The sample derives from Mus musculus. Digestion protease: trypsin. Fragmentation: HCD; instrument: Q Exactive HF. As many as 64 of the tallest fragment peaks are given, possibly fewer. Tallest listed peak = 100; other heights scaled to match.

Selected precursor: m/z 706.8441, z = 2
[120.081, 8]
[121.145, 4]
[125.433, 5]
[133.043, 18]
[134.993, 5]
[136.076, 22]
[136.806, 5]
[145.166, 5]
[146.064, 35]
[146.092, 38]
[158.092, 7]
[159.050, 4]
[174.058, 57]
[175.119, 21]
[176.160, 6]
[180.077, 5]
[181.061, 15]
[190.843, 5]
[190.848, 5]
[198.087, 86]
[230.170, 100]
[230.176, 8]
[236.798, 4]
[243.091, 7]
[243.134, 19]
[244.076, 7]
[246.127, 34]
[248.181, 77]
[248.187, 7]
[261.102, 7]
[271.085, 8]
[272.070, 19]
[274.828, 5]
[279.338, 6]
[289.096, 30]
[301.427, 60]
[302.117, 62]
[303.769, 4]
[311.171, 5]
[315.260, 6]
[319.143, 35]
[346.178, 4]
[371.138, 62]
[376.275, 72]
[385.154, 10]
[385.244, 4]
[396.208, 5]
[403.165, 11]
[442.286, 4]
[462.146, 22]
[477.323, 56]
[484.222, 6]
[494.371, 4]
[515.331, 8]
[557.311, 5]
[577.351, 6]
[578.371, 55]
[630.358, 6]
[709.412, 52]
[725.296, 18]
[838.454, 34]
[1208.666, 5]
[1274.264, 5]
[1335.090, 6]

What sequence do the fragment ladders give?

The neutral mass of the precursor (m/z 706.8441, 2+) is 1411.674 Da.

y series, read from the C-terminus, beginning at water plus a proton (19.018):
y1 376.275: +357.257 = K(+229.16)
y2 477.323: +101.048 = T
y3 578.371: +101.048 = T
y4 709.412: +131.041 = M
y5 838.454: +129.042 = E
The last y ion falls 574.23 short of MH+, which corresponds to unidentified residues

b series, read from the N-terminus, starting from a proton (1.007):
b1 174.058: +173.051 = M with the terminal +42.01
b2 302.117: +128.059 = Q
b3 462.146: +160.029 = C(+57.02)

Joining the ladders at b 462.146 and y 838.454: 113.09 = L/I

The matched peptide reads [Acetyl]-MQC[Carbamidomethyl]LEMTTK[TMT6plex] and has a calculated mass of 1411.671 Da. Telling L from I takes more than these masses.

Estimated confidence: confident
Fragment assignments:
133.04: imm C(cam)
146.06: a1+
174.06: b1+
230.17: cleaved tag
302.12: b2+
376.28: y1+
385.15: internal C[Carbamidomethyl]LE-H2O
403.17: internal C[Carbamidomethyl]LE
462.15: b3+
477.32: y2+
578.37: y3+
709.41: y4+
838.45: y5+